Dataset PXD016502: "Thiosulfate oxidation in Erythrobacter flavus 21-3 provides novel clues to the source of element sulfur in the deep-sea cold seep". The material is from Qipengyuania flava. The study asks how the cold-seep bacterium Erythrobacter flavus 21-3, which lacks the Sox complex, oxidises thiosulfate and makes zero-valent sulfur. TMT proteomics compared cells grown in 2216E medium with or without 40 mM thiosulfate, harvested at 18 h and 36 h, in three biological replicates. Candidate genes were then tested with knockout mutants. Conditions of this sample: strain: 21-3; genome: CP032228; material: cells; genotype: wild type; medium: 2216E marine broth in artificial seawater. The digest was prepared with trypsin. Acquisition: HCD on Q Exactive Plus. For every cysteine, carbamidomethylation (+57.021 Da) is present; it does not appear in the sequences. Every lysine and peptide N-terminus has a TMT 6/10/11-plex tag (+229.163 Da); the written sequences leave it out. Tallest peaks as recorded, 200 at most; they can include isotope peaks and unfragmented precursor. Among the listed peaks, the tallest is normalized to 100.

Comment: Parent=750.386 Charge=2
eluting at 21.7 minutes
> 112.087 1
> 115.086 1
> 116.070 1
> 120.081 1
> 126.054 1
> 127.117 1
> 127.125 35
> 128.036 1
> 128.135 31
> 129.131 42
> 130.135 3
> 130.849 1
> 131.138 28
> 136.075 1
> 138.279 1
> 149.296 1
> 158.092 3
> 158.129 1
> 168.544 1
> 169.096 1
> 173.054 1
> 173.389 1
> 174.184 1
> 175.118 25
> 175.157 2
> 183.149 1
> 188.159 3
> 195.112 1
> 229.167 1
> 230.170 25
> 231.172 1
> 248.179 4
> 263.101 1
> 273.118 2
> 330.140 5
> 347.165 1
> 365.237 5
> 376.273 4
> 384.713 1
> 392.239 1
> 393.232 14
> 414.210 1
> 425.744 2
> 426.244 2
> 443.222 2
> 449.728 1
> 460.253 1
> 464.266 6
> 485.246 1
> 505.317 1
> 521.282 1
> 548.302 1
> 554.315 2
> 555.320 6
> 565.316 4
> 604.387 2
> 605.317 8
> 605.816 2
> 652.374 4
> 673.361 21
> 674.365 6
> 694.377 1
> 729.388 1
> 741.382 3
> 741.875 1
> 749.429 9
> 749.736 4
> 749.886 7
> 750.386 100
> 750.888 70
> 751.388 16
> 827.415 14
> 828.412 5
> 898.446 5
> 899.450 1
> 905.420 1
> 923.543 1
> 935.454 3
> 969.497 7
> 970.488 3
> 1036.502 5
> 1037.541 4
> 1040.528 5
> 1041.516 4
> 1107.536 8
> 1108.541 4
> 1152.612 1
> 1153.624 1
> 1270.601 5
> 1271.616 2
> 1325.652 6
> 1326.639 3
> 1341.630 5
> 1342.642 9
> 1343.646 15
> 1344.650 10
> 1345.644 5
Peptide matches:
* YATFDAAALGDR (firm, 99%)
PTMs: only the fixed ones
Calculated monoisotopic mass: 1498.7619 Da
Share of listed intensity explained: 77%
Backbone bonds with an ion: 9 of 11
Observed mass: 1498.757 Da
What each peak is:
112.087: immonium R-NH3
120.081: immonium F
127.125: tag reporter
128.135: tag reporter
129.131: tag reporter
130.135: tag reporter
131.138: tag reporter
136.075: immonium Y
158.092: y1-NH3
173.054: internal GD
175.118: y1
230.170: whole tag
231.172: whole tag M+1
263.101: internal FD
273.118: y2-NH3
330.140: y3-NH3
347.165: y3
365.237: a1
393.232: b1
443.222: y4-NH3
460.253: y4
464.266: b2
565.316: b3
673.361: y7
674.365: y7 M+1
694.377: b4-H2O
741.382: prec-H2O(2+)
750.386: prec(2+)
750.888: prec(2+) M+1
751.388: prec(2+) M+2
827.415: b5
828.412: b5 M+1
898.446: b6
899.450: b6 M+1
935.454: y9
969.497: b7
1036.502: y10
1040.528: b8
1107.536: y11
1108.541: y11 M+1
1325.652: b11